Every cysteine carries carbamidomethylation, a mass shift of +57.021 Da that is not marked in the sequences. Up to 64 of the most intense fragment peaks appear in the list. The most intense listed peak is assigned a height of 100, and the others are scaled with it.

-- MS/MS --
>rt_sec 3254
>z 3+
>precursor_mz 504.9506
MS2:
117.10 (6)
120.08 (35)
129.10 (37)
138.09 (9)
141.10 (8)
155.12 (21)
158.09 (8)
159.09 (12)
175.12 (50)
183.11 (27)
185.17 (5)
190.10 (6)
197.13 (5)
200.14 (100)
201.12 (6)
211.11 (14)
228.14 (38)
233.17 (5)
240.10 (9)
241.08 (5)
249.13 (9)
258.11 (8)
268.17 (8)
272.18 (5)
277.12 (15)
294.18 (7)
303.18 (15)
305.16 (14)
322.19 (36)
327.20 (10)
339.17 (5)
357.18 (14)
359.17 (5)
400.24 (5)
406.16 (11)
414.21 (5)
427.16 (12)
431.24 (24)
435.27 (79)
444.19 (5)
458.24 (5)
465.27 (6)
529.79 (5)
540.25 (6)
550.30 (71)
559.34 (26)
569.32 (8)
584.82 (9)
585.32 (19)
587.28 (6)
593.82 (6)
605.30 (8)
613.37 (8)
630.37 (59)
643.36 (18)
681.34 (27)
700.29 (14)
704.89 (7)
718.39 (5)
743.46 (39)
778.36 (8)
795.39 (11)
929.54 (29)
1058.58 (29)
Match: NLVQEWLAKRQGA
Estimated confidence: 99%
Chemical formula: C67H109N21O19 | Error: +6.0 ppm | Explained intensity: 40% | Bonds covered: 8 of 12 | Source protein: Alkaline phosphatase, placental type (ALPP, P05187) | Observed mass: 1511.830 Da
Fragment matches: y4 at 431.24; y5 at 559.34; y6 at 630.37; y7 at 743.46; y8 at 929.54; y8²⁺ at 465.27; y9 at 1058.58; y9²⁺ at 529.79; y10²⁺ at 593.82; y11²⁺ at 643.36; b2 at 228.14; b3 at 327.20; y3-NH3 at 258.11; y4-NH3 at 414.21; y10-H2O²⁺ at 584.82; b2-NH3 at 211.11; a2 at 200.14; internal-VQE-H2O at 339.17; internal-VQE at 357.18; imm. W at 159.09

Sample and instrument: The origin of the sample is Homo sapiens. The spectra were recorded with HCD fragmentation.